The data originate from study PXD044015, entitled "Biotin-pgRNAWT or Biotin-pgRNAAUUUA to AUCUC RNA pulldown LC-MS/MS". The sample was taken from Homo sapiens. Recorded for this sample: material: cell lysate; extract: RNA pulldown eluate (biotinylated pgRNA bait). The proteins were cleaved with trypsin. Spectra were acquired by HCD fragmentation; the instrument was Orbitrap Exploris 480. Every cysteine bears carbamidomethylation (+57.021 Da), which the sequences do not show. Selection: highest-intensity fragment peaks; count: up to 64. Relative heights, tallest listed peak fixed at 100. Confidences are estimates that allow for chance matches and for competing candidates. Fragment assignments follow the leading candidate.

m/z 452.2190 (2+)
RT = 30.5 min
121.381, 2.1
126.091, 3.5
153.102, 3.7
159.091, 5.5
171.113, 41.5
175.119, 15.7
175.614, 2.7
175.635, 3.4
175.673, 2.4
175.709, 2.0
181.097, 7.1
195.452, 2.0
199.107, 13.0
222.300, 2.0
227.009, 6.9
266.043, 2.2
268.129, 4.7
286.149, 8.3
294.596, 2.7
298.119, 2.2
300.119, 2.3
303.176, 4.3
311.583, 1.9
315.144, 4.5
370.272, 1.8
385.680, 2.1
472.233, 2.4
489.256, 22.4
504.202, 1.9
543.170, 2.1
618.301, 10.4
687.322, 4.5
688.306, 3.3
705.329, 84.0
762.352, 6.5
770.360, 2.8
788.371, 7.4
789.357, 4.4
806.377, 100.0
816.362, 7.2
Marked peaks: 175.119 = y1 +R, 303.176 = y2 +Q, 489.256 = y3 +W, 618.301 = y4 +E, 705.329 = y5 +S, 806.377 = y6 +T, 199.107 = b2 +PT, 286.149 = y2-17, 472.233 = y3-17, 687.322 = y5-18, 688.306 = y5-17, 788.371 = y6-18, 789.357 = y6-17, 181.097 = b2-18, 268.129 = b3-18, 171.113 = a2, 315.144 = int WQ, 159.091 = W immonium
Best match: PTSEWQR, 99%
Modified residues: none | Chemical formula: C39H58N12O13 | Theoretical neutral mass: 902.4246 Da | Mass error: -1.3 ppm | Explained intensity: 84% | Bond coverage: 6 of 6 | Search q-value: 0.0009 | Precursor neutral mass: 902.423 Da | Specificity: one end was not made by the enzyme | Order not fixed by the main ion series: none